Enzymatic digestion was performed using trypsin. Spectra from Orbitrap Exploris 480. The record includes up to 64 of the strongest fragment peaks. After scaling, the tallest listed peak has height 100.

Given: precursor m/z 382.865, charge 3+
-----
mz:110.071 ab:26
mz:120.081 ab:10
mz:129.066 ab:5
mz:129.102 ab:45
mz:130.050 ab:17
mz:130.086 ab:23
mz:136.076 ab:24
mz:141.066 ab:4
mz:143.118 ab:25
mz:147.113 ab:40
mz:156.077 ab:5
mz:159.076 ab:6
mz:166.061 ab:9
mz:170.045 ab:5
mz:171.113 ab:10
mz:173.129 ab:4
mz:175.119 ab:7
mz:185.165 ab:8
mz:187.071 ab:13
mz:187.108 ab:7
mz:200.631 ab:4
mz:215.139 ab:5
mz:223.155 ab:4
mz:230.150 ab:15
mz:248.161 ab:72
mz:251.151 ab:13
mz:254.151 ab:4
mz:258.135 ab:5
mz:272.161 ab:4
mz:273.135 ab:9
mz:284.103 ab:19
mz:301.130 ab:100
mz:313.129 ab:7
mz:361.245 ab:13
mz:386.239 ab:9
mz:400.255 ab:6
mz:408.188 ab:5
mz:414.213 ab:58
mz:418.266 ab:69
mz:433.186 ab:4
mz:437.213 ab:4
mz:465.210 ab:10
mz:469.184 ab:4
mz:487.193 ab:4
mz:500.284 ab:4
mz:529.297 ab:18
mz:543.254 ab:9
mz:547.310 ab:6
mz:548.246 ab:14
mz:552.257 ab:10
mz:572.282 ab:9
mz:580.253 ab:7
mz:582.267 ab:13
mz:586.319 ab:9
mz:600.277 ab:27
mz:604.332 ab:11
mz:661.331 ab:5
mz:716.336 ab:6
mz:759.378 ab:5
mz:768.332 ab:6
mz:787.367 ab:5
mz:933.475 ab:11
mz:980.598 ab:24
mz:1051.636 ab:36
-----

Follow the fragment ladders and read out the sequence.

At charge 3+, a precursor m/z of 382.865 gives a neutral mass of 1145.573 Da.

y series from the C-terminal end, starting value H2O + H+ (19.018):
y1 147.113: +128.095 = K
y2 248.161: +101.048 = T
y3 361.245: +113.084 = L/I
y4 418.266: +57.021 = G
y5 547.310: +129.044 = E
y6 604.332: +57.022 = G
Between the last y ion and the whole peptide (MH+): 542.25 = a stretch of undetermined residues

Series: b; read from: N-terminus; start: a proton (1.007):
b2 301.130: +300.123 = a gap that fits H + Y, or N + W (order open)
b3 414.213: +113.083 = L/I
b4 543.254: +129.041 = E
b5 600.277: +57.023 = G

That gives [gap 300.123]LEGEGLTK; these steps do not settle the rest. L = Leu or Ile.

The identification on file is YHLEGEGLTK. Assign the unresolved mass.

The gap of 300.123 is YH, calculated 300.122.
Whole peptide: calculated 1145.572 Da, measured 1145.573.

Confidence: 99%
Fragment ions: y1 147.11; y2 248.16; y3 361.25; y4 418.27; y5 547.31; y6 604.33; b2 301.13; b3 414.21; b4 543.25; b5 600.28; y1-H2O 129.10; y1-NH3 130.09; y2-H2O 230.15; y4-H2O 400.26; y4-H2O 2+ 200.63; y5-H2O 529.30; y6-H2O 586.32; b5-H2O 582.27; b7-H2O 768.33; a2 273.14; a5 572.28; int(GL-CO) 143.12; int(EG-CO) 159.08; int(GL) 171.11; int(EG) 187.07; int(LT) 215.14; int(HL-CO) 223.16; int(HL) 251.15; int(GLT-H2O) 254.15; int(GLT) 272.16; int(HLEG) 437.21; imm H 110.07; imm Y 136.08